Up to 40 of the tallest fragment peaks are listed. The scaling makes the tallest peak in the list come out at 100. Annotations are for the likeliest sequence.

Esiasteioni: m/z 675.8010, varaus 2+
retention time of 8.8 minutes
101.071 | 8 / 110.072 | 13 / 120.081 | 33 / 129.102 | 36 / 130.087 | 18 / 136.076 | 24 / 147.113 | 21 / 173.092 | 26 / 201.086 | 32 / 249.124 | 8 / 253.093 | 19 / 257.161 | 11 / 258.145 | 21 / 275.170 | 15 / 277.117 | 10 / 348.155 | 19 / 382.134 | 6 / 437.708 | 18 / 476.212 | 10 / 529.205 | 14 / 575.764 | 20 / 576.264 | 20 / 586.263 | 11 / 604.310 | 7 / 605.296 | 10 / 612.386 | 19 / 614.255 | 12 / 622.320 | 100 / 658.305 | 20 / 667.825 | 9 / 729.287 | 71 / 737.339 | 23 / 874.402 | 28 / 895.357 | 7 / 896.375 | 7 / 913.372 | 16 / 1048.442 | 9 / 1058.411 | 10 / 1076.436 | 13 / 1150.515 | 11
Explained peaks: Imm-Q = 101.07, Imm-H = 110.07, Imm-F = 120.08, y1-H2O = 129.10, y1-NH3 = 130.09, Imm-Y = 136.08, y1 = 147.11, a2 = 173.09, b2 = 201.09, internal EF-CO = 249.12, internal HD = 253.09, y2-H2O = 257.16, y2-NH3 = 258.15, y2 = 275.17, internal EF = 277.12, b3 = 348.16, internal EHD = 382.13, y7 2+ = 437.71, internal PSYQ = 476.21, internal FEHD = 529.21, y9 2+ = 575.76, y9 2+ 13C = 576.26, a5 = 586.26, y5-H2O = 604.31, y5-NH3 = 605.30, b5 = 614.26, y5 = 622.32, b6 = 729.29, y6 = 737.34, y7 = 874.40, b8-H2O = 895.36, b8 = 913.37, a9 = 1048.44, b9-H2O = 1058.41, b9 = 1076.44, y9 = 1150.52
Best hit: AEFEHDPSYQK, 99%
Explained intensity: 93%
Bonds covered: 8 of 10
Observed mass: 1349.587 Da

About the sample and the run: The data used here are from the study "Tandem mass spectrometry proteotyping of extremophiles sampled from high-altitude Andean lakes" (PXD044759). Proteolytic enzyme: trypsin. The instrument in this experiment was Q Exactive HF.